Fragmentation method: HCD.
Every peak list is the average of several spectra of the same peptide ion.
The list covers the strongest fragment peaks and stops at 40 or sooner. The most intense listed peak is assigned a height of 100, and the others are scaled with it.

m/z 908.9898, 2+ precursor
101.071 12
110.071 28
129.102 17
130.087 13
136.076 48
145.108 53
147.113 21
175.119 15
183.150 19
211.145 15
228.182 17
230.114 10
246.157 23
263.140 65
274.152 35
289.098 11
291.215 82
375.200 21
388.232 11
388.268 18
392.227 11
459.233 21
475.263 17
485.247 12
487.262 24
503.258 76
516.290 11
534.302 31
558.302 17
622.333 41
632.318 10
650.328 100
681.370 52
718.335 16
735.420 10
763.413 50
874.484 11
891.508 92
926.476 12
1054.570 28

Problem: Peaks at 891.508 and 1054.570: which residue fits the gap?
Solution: Between the peaks lies a gap of 163.062, matching tyrosine (Y), for which the residue mass is 163.063.

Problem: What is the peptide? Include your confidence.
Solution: [iTRAQ4plex]-ETQFLYPIFENK[iTRAQ4plex]
Posterior probability: 99%

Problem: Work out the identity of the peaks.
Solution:
| m/z | ion |
|---|---|
| 101.071 | imm(Q) |
| 136.076 | imm(Y) |
| 145.108 | tag ion |
| 183.150 | int. PI-CO |
| 211.145 | int. PI |
| 230.114 | int. TQ |
| 246.157 | a1 |
| 274.152 | b1 |
| 291.215 | y1 |
| 375.200 | b2 |
| 388.232 | y2-NH3 |
| 475.263 | a3 |
| 485.247 | b3-H2O |
| 487.262 | int. PIFE |
| 503.258 | b3 |
| 516.290 | y3-H2O |
| 534.302 | y3 |
| 622.333 | a4 |
| 632.318 | b4-H2O |
| 650.328 | b4 |
| 681.370 | y4 |
| 735.420 | a5 |
| 763.413 | b5 |
| 874.484 | y6-NH3 |
| 891.508 | y6 |
| 926.476 | b6 |
| 1054.570 | y7 |

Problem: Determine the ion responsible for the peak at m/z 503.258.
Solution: Peak at m/z 503.258, assigned b3: the first 3 residues (ETQ), charge 1+.

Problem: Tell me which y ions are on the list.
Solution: y1, y3, y4, y6 and y7.

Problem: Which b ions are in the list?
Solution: b1, b2, b3, b4, b5 and b6.